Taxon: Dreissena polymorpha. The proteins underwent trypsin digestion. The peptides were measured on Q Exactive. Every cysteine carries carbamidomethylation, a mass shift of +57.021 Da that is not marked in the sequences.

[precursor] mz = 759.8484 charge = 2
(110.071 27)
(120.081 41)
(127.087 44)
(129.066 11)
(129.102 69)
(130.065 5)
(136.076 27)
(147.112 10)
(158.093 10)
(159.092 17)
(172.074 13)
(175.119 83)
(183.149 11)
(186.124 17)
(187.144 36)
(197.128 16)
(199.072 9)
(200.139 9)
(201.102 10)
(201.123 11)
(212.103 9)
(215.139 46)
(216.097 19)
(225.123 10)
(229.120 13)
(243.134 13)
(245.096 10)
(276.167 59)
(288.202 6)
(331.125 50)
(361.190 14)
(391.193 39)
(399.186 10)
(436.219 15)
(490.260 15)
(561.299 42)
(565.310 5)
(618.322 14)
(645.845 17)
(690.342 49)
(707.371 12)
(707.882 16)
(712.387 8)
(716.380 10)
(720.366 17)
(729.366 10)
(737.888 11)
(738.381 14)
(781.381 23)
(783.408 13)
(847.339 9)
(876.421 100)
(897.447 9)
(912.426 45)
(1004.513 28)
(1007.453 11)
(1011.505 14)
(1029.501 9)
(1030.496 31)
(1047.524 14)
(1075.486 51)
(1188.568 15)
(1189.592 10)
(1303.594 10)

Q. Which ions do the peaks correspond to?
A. [(136.076, "immonium Y"), (158.093, "y1-NH3"), (175.119, "y1"), (199.072, "b2-NH3"), (216.097, "b2"), (276.167, "y2"), (331.125, "b3"), (391.193, "y3"), (618.322, "y5"), (781.381, "y6"), (912.426, "y7"), (1075.486, "y8"), (1188.568, "y9"), (1303.594, "y10")]

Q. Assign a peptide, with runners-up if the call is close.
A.
* TNDLYMYNIDTR: confident, 99%

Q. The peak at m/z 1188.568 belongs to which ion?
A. The peak at m/z 1188.568 is y9: the last 9 residues (LYMYNIDTR), charge 1+.

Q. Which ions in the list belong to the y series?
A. y1, y2, y3, y5, y6, y7, y8, y9 and y10.